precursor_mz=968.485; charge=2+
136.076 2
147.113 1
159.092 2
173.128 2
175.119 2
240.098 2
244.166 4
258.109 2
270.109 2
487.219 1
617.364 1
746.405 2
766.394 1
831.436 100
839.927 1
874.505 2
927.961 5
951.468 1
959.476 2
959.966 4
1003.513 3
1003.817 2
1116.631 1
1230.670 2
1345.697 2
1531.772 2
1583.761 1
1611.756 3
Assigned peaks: imm W = 159.092, y1 = 175.119, b2-H2O = 240.098, b2 = 258.109, y5 = 617.364, y6 = 746.405, y12++ = 766.394, y13++ = 839.927, y7 = 874.505, parent-H2O++ = 959.476, parent-NH3++ = 959.966, y9 = 1116.631, y10 = 1230.670, y11 = 1345.697, y12 = 1531.772
ID: QEFWDNLEKETEVLR 90%
Backbone bonds with an ion: 9 of 14 | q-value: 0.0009 | Observed mass: 1934.955 Da | Cleavage: one end was not made by the enzyme | Order taken from the database: Q1-E2, L7-E8, T11-L14

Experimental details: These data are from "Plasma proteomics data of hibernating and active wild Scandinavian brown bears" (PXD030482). The specimen is from Ursus arctos arctos. Recorded for this sample: material: blood plasma (EDTA); extract: 50K MWCO filter permeate. The proteins had been digested by trypsin. For these measurements the instrument was Q Exactive HF and fragmentation was done by HCD.